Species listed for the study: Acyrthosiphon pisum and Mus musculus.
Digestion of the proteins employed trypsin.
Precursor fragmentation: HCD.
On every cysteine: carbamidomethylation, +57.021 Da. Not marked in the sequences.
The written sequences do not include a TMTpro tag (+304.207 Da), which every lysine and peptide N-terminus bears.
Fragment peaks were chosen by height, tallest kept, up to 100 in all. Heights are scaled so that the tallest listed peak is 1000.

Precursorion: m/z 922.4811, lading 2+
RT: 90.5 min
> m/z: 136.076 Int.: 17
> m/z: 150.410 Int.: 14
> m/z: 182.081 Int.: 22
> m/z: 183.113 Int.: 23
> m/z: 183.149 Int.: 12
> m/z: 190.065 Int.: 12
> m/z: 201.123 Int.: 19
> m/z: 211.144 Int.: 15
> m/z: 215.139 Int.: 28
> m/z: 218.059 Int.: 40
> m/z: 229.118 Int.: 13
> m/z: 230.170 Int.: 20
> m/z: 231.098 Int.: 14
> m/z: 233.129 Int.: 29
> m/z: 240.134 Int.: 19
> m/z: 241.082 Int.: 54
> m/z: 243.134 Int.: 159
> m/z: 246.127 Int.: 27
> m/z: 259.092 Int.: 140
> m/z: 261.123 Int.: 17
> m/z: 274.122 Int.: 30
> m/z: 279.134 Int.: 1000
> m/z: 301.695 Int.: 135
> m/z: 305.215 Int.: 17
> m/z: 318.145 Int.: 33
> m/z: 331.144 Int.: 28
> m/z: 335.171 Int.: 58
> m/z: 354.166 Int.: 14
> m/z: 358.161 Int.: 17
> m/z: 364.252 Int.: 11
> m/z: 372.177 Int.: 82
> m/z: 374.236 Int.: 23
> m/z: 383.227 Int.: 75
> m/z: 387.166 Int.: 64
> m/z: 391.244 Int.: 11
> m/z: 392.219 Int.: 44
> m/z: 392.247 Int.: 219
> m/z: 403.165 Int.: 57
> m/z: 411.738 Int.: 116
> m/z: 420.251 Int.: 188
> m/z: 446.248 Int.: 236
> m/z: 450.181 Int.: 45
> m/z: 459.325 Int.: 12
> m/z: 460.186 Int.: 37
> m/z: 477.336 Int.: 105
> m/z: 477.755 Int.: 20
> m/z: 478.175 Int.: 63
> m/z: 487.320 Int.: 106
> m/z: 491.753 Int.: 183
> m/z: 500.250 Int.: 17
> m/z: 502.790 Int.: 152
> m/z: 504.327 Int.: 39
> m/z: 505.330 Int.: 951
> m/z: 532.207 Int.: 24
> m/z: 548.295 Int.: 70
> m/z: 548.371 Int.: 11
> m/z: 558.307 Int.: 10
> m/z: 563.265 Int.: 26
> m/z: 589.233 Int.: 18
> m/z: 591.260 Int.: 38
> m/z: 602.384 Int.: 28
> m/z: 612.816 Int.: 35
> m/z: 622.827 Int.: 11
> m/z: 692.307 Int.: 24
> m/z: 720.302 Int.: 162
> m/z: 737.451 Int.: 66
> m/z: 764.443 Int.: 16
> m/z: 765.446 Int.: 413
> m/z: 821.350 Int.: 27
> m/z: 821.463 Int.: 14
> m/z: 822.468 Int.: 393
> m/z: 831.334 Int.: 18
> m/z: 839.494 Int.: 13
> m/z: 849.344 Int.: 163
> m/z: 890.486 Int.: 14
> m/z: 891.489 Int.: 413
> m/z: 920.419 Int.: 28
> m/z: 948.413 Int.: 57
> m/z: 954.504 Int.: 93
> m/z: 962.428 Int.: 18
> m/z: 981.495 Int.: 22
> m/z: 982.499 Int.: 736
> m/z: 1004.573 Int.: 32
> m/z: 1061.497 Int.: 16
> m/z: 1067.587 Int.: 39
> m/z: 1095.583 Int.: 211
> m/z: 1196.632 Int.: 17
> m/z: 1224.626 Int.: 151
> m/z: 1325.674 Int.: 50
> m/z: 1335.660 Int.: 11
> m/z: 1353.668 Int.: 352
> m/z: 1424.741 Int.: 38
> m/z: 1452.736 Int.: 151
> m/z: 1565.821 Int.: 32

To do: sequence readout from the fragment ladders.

The precursor appears at m/z 922.4811 with charge 2+; its neutral mass is 1842.948 Da.

With water plus a proton (19.018) as the starting point, the y ladder from the C-terminus reads:
y1 182.081: +163.063 = Y
y2 279.134: +97.053 = P
y3 392.219: +113.085 = L/I
Gap from the last y ion to MH+: 1451.74 = residues left unassigned

In the b series, reading runs from the N-terminus and begins at a proton (1.007):
b1 392.247: +391.240 = S with the terminal +304.21
b2 505.330: +113.083 = L/I
b3 602.384: +97.054 = P
b4 765.446: +163.062 = Y
b5 822.468: +57.022 = G
b6 982.499: +160.031 = C(+57.02)
b7 1095.583: +113.084 = L/I
b8 1224.626: +129.043 = E
b9 1353.668: +129.042 = E
b10 1452.736: +99.068 = V
b11 1565.821: +113.085 = L/I
From the end of the b ladder to the whole peptide (MH+, less water): 260.12 = tentatively L/I + M(+15.99), or P + Y, order unknown

The matched sequence, SIPYGCLEEVIPY, has a theoretical mass of 1842.940 Da. The mass differences alone cannot distinguish L from I.

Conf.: firm
Peak identities: 182.08 y1, 279.13 y2, 392.22 y3, 392.25 b1, 505.33 b2, 602.38 b3, 765.45 b4, 822.47 b5, 982.50 b6, 1095.58 b7, 1224.63 b8, 1353.67 b9, 1452.74 b10, 1565.82 b11, 261.12 y2-H2O, 1061.50 y9-H2O, 487.32 b2-H2O, 1335.66 b9-H2O, 364.25 a1, 477.34 a2, 737.45 a4, 954.50 a6, 1067.59 a7, 1196.63 a8, 1325.67 a9, 1424.74 a10, 183.15 internal IP-CO, 190.07 internal GC-CO, 201.12 internal EV-CO, 211.14 internal IP, 215.14 internal LE-CO, 218.06 internal GC, 229.12 internal EV, 231.10 internal EE-CO, 241.08 internal EE-H2O, 243.13 internal LE, 246.13 internal CL-CO, 259.09 internal EE, 274.12 internal CL, 318.15 internal PYG, 331.14 internal GCL, 354.17 internal LEE-H2O, 358.16 internal EEV, 372.18 internal LEE, 403.17 internal CLE, 460.19 internal GCLE, 478.18 internal PYGC, 532.21 internal CLEE, 591.26 internal PYGCL, 720.30 internal PYGCLE, 136.08 immonium Y, 305.22 tag ion